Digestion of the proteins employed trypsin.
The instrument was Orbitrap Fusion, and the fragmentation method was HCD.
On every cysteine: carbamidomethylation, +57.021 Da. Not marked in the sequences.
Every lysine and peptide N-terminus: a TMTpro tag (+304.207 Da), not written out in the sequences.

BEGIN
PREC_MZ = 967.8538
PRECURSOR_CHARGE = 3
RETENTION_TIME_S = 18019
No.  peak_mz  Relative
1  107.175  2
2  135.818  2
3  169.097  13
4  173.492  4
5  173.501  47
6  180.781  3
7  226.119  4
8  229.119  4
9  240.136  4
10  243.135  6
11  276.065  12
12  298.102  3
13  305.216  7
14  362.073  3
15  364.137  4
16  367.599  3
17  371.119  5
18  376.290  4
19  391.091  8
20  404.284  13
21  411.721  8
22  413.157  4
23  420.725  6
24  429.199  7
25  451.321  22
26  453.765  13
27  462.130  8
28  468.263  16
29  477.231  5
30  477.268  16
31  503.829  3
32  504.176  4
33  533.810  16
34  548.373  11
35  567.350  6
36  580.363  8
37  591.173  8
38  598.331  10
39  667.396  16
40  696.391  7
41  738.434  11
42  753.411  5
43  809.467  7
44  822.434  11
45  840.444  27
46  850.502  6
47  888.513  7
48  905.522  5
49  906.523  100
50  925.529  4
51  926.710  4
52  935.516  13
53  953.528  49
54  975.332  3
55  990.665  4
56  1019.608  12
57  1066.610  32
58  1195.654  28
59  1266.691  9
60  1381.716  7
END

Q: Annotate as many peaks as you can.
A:
m/z 451.321: y1 +K
m/z 580.363: y2 +E
m/z 667.396: y3 +S
m/z 738.434: y4 +A
m/z 809.467: y5 +A
m/z 906.523: y6 +P
m/z 453.765: y6²⁺
m/z 1019.608: y7 +I
m/z 404.284: b1 +V
m/z 567.350: b2 +Y
m/z 696.391: b3 +E
m/z 753.411: b4 +G
m/z 840.444: b5 +S
m/z 953.528: b6 +I
m/z 1066.610: b7 +L
m/z 1195.654: b8 +E
m/z 1266.691: b9 +A
m/z 1381.716: b10 +D
m/z 888.513: y6-H2O
m/z 822.434: b5-H2O
m/z 935.516: b6-H2O
m/z 376.290: a1
m/z 925.529: a6
m/z 169.097: int(PA)
m/z 229.119: int(DI)
m/z 240.136: int(PAA)
m/z 243.135: int(LE)
m/z 276.065: int(DC)
m/z 391.091: int(DCD)
m/z 429.199: int(LEAD)
m/z 462.130: int(ADCD)
m/z 504.176: int(DCDI)
m/z 305.216: whole tag

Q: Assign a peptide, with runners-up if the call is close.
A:
#1 VYEGSILEADCDILIPAASEK (near certain)

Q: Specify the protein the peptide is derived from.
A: Glutamate dehydrogenase 1, mitochondrial (Glud1, P26443), residues 366 to 386.